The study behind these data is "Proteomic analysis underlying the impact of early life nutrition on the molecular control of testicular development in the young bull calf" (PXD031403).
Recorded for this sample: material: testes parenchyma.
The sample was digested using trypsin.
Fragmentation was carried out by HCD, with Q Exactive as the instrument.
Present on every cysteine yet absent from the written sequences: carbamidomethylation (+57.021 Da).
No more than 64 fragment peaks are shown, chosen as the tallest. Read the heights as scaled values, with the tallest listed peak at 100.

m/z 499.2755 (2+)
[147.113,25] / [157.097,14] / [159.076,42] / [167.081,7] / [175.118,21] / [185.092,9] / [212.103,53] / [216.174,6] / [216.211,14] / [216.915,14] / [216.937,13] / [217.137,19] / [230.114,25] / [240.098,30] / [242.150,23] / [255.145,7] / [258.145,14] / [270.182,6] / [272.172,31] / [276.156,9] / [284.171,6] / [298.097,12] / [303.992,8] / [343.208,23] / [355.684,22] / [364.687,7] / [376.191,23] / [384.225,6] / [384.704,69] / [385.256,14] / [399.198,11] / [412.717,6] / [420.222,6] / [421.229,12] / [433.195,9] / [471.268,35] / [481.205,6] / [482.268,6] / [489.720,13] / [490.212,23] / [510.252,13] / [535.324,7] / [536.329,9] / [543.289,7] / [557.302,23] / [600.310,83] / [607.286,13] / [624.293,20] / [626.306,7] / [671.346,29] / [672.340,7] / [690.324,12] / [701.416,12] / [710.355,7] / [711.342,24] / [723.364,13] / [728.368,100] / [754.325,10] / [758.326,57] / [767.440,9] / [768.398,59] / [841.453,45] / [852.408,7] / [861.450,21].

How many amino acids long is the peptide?
Its length is 9 residues.

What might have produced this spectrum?
GVIQEQAPR (firm)

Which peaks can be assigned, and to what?
y_6 at 728.37, y_5 at 600.31, y_7 at 841.45, y_4 at 471.27, y_2 at 272.17, y_6-NH3 at 711.34, y_3 at 343.21, y_6-H2O++ at 355.68, y_1 at 175.12, b_2 at 157.10, b_5-NH3 at 510.25, y_7++ at 421.23, y_6++ at 364.69, y_2-NH3 at 255.15, y_6-H2O at 710.36, b_3 at 270.18, y_7-NH3++ at 412.72
Likely also present: HCLVNVEK, 2+, precursor 499.76. Ions: y_1 at 147.11, y_2 at 276.16, b_2 at 298.10, b_5 at 624.29, y_6 at 701.42, b_6 at 723.36, b_7 at 852.41, y_7 at 861.45